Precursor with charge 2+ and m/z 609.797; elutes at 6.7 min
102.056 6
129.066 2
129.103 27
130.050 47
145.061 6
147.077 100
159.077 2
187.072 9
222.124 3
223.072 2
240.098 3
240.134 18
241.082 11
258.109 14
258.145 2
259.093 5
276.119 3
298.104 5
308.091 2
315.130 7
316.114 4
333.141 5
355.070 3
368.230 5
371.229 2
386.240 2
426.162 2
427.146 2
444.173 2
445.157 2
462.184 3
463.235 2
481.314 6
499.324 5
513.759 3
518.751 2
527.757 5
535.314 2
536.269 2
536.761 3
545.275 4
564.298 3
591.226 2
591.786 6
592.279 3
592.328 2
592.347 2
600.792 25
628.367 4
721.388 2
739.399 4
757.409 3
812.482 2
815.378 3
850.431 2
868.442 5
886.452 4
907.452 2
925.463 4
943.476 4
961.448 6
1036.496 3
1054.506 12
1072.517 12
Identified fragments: [(102.056, "a1"), (129.066, "y1-H2O"), (130.050, "y1-NH3"), (147.077, "y1"), (159.077, "internal-EG-CO"), (187.072, "internal-EG"), (240.134, "b2-H2O"), (258.109, "y2-H2O"), (258.145, "b2"), (259.093, "y2-NH3"), (276.119, "y2"), (315.130, "y3-H2O"), (316.114, "y3-NH3"), (333.141, "y3"), (368.230, "b3-H2O"), (371.229, "internal-KLE"), (386.240, "b3"), (444.173, "y4-H2O"), (445.157, "y4-NH3"), (462.184, "y4"), (463.235, "b8-H2O++"), (481.314, "b4-H2O"), (499.324, "b4"), (527.757, "b9-H2O++"), (536.269, "y9-H2O++"), (536.761, "b9++"), (545.275, "y9++"), (591.226, "y5"), (600.792, "p-H2O++"), (628.367, "b5"), (739.399, "b6-H2O"), (757.409, "b6"), (868.442, "b7-H2O"), (886.452, "b7"), (925.463, "b8-H2O"), (943.476, "b8"), (961.448, "y8"), (1054.506, "b9-H2O"), (1072.517, "b9")]
Best match: EKKLEEEGEQ
Estimated confidence: 0.99
Theoretical neutral mass: 1217.5776 Da
Explained intensity: 77%
From protein: Sterol carrier protein 2 (Scp2, P32020)
Position in protein: 441-450
Protein's organism: Mus musculus
Neutral mass: 1217.579 Da
Stretches of unproven order: none

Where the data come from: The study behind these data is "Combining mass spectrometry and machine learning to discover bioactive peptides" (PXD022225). The sample was obtained from Mus musculus. Digestion: none; peptides measured without protease treatment. Peptide fragmentation: HCD.